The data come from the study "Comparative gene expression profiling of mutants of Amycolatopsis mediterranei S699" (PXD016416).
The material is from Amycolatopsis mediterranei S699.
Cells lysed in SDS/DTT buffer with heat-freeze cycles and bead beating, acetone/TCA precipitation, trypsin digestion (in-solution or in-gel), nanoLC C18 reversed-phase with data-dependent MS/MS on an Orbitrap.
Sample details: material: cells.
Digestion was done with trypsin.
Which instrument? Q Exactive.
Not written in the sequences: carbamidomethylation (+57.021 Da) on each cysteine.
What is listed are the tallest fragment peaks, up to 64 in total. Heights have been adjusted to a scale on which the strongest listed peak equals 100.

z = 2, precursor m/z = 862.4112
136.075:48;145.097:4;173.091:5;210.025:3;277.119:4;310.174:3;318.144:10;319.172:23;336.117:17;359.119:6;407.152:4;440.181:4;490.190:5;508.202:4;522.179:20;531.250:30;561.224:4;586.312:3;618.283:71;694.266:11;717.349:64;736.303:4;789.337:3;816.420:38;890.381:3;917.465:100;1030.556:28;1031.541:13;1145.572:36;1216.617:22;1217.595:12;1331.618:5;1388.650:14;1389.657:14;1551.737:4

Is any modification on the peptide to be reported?
No, none to report.

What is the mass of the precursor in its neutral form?
The m/z less the proton mass (1.00728), all multiplied by 2, is 1722.808 Da.

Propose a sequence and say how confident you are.
#1 ATYGDADITVVSPDSGR | almost certain

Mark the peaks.
y3 = 319.172; y5 = 531.250; y6 = 618.283; y7 = 717.349; y8 = 816.420; y9 = 917.465; y10 = 1030.556; y11 = 1145.572; y12 = 1216.617; y14 = 1388.650; y15 = 1551.737; b2 = 173.091; b5 = 508.202; b7 = 694.266; b3-H2O = 318.144; b5-H2O = 490.190; b6-H2O = 561.224; b8-H2O = 789.337; b9-H2O = 890.381; a2 = 145.097; int YGD = 336.117; int GDAD = 359.119; int YGDA = 407.152; immonium Y = 136.075; y14 iso1 = 1389.657

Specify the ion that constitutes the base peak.
That's y9 at m/z 917.465, in other words the last 9 residues (TVVSPDSGR), charge 1+.